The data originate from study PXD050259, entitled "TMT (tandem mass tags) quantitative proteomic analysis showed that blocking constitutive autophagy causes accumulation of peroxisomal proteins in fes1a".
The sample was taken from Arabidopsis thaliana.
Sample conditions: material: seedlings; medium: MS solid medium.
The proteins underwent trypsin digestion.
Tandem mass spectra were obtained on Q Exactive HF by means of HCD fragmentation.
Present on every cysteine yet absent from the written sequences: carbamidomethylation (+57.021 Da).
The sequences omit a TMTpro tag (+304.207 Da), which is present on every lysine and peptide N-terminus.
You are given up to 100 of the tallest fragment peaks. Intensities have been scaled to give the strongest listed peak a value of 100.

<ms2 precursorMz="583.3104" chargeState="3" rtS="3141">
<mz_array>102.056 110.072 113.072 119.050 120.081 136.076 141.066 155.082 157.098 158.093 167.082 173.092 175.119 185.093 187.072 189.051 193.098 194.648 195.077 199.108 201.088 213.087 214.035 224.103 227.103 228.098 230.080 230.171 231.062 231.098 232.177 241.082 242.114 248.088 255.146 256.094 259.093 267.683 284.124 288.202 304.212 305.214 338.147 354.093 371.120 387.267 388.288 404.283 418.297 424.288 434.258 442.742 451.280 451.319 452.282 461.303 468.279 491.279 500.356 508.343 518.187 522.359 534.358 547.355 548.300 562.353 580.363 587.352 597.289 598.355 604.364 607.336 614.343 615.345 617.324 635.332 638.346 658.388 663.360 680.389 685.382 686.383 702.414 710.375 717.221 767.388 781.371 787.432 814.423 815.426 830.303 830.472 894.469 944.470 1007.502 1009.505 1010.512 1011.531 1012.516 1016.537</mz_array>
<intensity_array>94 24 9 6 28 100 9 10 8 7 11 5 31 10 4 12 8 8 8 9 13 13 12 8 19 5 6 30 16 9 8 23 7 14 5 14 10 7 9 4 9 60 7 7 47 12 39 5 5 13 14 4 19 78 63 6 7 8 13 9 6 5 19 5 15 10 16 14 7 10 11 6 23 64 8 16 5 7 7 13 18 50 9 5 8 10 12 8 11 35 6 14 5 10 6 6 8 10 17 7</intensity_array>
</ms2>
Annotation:
m/z 175.119: y1
m/z 288.202: y2
m/z 500.356: y4
m/z 702.414: y6
m/z 830.472: y8
m/z 1016.537: y10
m/z 434.258: b1
m/z 548.300: b2
m/z 635.332: b3
m/z 158.093: y1-NH3
m/z 598.355: y5-NH3
m/z 685.382: y6-NH3
m/z 617.324: b3-H2O
m/z 607.336: a3
m/z 102.056: Imm-E
m/z 305.214: tag ion
Match: ENSPGEGASDVLLR
Certainty: 90%
Not ruled out: none in contention
Theoretical neutral mass: 1746.9073 Da
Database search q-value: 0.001
Neutral mass: 1746.909 Da
Residues the ladder does not order: G5-E6, G7-A8, S9-D10, V11-L12